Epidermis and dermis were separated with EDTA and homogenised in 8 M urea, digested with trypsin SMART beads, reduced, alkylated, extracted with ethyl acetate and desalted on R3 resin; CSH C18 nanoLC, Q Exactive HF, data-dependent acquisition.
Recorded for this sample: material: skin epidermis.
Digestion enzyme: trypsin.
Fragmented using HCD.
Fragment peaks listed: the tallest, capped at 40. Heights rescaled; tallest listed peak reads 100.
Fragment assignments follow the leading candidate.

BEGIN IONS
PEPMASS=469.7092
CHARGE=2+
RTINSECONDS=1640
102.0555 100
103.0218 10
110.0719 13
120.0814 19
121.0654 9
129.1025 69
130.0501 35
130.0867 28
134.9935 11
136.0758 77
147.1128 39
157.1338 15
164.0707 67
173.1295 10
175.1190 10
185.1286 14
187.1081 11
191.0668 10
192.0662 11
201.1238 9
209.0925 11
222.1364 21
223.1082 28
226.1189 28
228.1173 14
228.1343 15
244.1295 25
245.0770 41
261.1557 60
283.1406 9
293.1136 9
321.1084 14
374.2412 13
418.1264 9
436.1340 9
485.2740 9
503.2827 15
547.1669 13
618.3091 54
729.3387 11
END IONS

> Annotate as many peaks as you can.
| m/z | ion |
|---|---|
| 147.1128 | y1 |
| 261.1557 | y2 |
| 374.2412 | y3 |
| 503.2827 | y4 |
| 618.3091 | y5 |
| 192.0662 | b1 |
| 321.1084 | b2 |
| 436.1340 | b3 |
| 129.1025 | y1-H2O |
| 130.0867 | y1-NH3 |
| 244.1295 | y2-NH3 |
| 485.2740 | y4-H2O |
| 729.3387 | y6-H2O |
| 418.1264 | b3-H2O |
| 547.1669 | b4-H2O |
| 164.0707 | a1 |
| 293.1136 | a2 |
| 228.1343 | IN internal |
| 245.0770 | ED internal |
| 102.0555 | imm E |
| 136.0758 | imm Y |

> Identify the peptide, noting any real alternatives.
{"[Formyl]-YEDEINK": "highly likely, 85%", "anything else": "less likely, 15%"}

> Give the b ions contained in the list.
b1, b2 and b3.

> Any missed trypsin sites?
No.

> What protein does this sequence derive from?
Keratin, type II cytoskeletal 75 (KRT75, O95678), residues 239 to 245; it is shared, with other genes numbering 11.

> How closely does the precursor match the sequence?
The calculated m/z is 469.7087, so the error is +1.0 ppm.